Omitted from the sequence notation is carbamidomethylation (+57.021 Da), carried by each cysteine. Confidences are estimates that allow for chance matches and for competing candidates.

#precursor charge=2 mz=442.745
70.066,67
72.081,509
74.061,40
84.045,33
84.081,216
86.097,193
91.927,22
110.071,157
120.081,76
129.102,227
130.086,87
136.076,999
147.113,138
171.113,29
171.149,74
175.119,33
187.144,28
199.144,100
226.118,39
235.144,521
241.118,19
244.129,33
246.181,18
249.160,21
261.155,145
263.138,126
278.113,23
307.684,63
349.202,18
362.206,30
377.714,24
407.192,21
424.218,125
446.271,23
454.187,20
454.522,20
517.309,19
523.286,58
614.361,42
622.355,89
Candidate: YVVVYNK
Confidence: high, 99%
Modified residues: none
Chemical formula: C43H65N9O11
Bond coverage: 5 of 6
Protein match: Small GTP-binding protein (Cthe_0042, A3DBF4)
Protein positions: 122-128
Organism: Acetivibrio thermocellus
Neutral mass: 883.475 Da
Labelled peaks:
| m/z | ion |
|---|---|
| 147.113 | y1 |
| 261.155 | y2 |
| 424.218 | y3 |
| 523.286 | y4 |
| 622.355 | y5 |
| 263.138 | b2 |
| 362.206 | b3 |
| 129.102 | y1-H2O |
| 130.086 | y1-NH3 |
| 244.129 | y2-NH3 |
| 407.192 | y3-NH3 |
| 235.144 | a2 |
| 171.149 | int VV-CO |
| 199.144 | int VV |
| 278.113 | int YN |
| 72.081 | imm V |
| 84.081 | imm K-NH3 |
| 136.076 | imm Y |

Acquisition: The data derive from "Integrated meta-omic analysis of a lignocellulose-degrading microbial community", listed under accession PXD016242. Experimental condition: organism: SEM1b microbial consortium (Ruminiclostridium thermocellum, Coprothermobacter proteolyticus, Methanothermobacter thermautotrophicus and others); material: cells from culture; medium: spruce cellulose medium; time: 18 h. The protein sample was treated with trypsin for digestion. Acquisition details: instrument Q Exactive, fragmentation HCD.